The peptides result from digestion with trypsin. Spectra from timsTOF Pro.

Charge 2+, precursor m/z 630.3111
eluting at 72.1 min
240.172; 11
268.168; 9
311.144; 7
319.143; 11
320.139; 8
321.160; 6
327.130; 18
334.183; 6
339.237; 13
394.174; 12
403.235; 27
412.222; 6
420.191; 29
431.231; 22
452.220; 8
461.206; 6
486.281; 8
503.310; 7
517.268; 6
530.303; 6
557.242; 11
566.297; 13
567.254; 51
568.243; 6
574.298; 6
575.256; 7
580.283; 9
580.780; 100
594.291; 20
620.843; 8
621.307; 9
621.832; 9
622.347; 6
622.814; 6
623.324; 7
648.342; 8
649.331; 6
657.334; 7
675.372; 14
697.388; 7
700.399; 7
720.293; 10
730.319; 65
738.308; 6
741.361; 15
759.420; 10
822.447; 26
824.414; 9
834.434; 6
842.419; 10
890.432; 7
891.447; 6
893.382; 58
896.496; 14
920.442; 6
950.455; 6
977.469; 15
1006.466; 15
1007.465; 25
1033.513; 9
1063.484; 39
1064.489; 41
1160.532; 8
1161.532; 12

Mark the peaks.
y(2) 319.14; y(3) 420.19; int. PGLY 431.23; b(5) 530.30; y(4) 567.25; y(9) 2+ 580.78; int. PGLYY 594.29; parent-H2O 2+ 621.31; y(5) 730.32; int. PGLYYF 741.36; y(6) 893.38; y(7) 1006.47; y(8) 1063.48; y(8) iso1 1064.49; y(9) 1160.53; y(9) iso1 1161.53

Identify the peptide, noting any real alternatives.
VPGLYYFTYH (near certain, 99%)